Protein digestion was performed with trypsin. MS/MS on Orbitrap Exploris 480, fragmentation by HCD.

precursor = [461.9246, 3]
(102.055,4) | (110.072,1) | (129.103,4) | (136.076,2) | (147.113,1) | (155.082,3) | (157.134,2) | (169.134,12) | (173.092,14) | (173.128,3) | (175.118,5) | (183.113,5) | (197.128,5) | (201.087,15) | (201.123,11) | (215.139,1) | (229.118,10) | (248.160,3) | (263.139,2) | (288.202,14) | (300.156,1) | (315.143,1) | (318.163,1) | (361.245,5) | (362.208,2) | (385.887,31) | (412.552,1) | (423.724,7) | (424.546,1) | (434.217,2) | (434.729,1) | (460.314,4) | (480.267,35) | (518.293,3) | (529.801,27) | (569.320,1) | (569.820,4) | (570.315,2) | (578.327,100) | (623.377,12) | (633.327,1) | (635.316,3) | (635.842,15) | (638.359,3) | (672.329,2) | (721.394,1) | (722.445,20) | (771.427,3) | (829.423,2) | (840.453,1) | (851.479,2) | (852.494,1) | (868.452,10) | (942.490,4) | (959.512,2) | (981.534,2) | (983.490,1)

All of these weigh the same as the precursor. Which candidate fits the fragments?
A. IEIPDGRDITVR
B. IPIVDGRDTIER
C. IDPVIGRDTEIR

Candidate C, IDPVIGRDTEIR.

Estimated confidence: confident
Peak assignments: imm. E at 102.055, int(PV-28) at 169.134, y1 at 175.118, int(PV) at 197.128, a2 at 201.123, b2 at 229.118, y2 at 288.202, y10^3 at 385.887, y7^2 at 423.724, y8^2 at 480.267, y4 at 518.293, y9^2 at 529.801, y10-18^2 at 569.320, y10^2 at 578.327, y11^2 at 635.842, int(PVIGRD) at 638.359, y7-17 at 829.423, y8-17 at 942.490
Likely also present: AEVYVLTK, 2+, precursor 461.77. Ions: y1 at 147.113, b2 at 201.087, y2 at 248.160, b3 at 300.156, y3 at 361.245, y4 at 460.314, y5 at 623.377, y6 at 722.445